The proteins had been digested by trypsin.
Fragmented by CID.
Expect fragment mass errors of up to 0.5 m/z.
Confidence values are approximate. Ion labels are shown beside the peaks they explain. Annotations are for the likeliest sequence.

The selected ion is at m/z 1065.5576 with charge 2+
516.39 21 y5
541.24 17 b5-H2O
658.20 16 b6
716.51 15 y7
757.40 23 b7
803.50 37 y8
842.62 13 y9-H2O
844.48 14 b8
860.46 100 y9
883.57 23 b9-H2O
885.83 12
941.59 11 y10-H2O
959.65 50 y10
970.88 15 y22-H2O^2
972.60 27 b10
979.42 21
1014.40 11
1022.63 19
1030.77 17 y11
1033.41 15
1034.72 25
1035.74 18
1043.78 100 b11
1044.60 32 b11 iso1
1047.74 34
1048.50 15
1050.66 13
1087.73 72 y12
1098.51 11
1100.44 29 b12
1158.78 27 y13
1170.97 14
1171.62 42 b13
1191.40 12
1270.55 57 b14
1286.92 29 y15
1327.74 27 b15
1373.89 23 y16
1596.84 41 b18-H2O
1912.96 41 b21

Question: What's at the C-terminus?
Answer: K, that is, lysine.

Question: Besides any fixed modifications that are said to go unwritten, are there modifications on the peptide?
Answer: Yes: carbamylation on the N-terminus.

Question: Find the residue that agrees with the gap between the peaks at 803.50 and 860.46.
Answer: The residue matching the gap of 56.96 is glycine (G), residue mass 57.02.

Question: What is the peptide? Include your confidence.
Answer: [Carbamyl]-EGETVVVSGAAGAVGSTVGQIAK
Probability correct: 0.90

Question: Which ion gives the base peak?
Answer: mz=860.46; ion=y9; description=the last 9 residues (GSTVGQIAK), charge 1+